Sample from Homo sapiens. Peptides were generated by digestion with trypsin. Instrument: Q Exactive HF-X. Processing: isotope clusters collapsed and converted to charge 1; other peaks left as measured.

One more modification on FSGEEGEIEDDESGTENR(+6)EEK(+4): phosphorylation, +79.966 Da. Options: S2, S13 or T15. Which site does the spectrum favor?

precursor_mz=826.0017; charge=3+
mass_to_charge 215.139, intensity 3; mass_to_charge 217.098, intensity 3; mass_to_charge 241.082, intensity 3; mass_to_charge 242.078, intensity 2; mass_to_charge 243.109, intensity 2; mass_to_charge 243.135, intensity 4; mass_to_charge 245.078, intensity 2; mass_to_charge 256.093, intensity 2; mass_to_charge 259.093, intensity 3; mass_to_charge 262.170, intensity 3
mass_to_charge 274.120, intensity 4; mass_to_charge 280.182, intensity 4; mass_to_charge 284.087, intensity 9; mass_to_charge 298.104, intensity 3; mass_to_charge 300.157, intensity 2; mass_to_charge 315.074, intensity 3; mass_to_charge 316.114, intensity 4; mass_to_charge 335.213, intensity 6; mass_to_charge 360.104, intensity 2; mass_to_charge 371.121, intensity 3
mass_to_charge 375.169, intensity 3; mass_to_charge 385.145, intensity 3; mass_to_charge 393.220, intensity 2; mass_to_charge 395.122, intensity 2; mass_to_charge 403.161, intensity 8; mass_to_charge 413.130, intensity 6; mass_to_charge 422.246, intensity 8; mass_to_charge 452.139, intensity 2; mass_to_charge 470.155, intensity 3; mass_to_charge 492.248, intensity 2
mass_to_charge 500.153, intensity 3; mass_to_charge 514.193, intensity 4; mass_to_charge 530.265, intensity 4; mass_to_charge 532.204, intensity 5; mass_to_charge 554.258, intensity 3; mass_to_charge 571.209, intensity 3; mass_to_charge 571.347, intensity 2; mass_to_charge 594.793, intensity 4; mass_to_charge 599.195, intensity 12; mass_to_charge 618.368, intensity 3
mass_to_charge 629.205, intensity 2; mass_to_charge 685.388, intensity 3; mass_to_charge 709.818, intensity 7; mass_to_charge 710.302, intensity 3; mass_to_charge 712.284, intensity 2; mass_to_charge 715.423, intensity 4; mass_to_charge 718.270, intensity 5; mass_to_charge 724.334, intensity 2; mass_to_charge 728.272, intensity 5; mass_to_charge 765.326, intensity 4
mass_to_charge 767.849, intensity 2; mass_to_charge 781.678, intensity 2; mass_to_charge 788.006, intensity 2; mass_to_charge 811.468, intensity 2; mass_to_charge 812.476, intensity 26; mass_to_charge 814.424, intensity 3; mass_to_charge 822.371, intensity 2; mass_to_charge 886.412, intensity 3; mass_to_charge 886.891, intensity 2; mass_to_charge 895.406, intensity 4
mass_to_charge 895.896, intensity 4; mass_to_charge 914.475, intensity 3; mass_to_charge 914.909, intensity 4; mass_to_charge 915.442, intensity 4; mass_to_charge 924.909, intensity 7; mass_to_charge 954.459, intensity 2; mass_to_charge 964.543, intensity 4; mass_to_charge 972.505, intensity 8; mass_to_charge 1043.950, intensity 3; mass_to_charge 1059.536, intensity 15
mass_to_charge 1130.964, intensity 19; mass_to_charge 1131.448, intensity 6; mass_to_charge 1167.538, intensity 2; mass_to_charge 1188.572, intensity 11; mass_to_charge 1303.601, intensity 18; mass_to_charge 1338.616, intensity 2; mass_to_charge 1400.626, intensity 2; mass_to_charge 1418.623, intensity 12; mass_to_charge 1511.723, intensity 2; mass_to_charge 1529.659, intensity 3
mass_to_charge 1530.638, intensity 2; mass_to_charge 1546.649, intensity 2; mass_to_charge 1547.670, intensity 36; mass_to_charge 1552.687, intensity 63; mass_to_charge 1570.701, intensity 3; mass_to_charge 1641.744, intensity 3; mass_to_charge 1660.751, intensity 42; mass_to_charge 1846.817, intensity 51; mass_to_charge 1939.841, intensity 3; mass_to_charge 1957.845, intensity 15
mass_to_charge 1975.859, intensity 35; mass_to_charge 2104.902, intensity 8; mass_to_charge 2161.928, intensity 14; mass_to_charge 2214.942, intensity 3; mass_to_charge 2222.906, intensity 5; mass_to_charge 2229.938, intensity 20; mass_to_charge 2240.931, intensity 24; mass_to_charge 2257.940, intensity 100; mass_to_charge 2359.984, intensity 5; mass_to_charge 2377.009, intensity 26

So it is S2: FS(ph)GEEGEIEDDESGTENR(+6)EEK(+4). Checked against y13 at 1547.670, y14 at 1660.751 and y16 at 1846.817: S2 fits, no fit for S13. y13 at 1547.670, y14 at 1660.751 and y16 at 1846.817 will fit S2 but will not fit T15.

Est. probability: 0.99
What each peak is: 280.182 = y2, 571.347 = y4, 685.388 = y5, 814.424 = y6, 972.505 = y8, 1059.536 = y9, 530.265 = y9++, 1188.572 = y10, 594.793 = y10++, 1303.601 = y11, 1418.623 = y12, 709.818 = y12++, 1547.670 = y13, 1660.751 = y14, 895.406 = y15++, 1846.817 = y16, 1975.859 = y17, 2104.902 = y18, 2161.928 = y19, 315.074 = b2, 262.170 = y2-H2O, 1400.626 = y12-H2O, 1529.659 = y13-H2O, 1530.638 = y13-NH3, 765.326 = y13-H2O++, 822.371 = y14-NH3++, 886.891 = y15-NH3++, 914.909 = y16-H2O++, 1957.845 = y17-H2O, 1043.950 = y18-H2O++, 217.098 = b2-H3PO4, 274.120 = b3-H3PO4, 403.161 = b4-H3PO4, 532.204 = b5-H3PO4, 718.270 = b7-H3PO4, 215.139 = internal EI-CO, 241.082 = internal EE-H2O, 243.135 = internal EI, 245.078 = internal ED, 259.093 = internal EE, 298.104 = internal GEE-H2O, 300.157 = internal GEI, 316.114 = internal GEE, 360.104 = internal EDD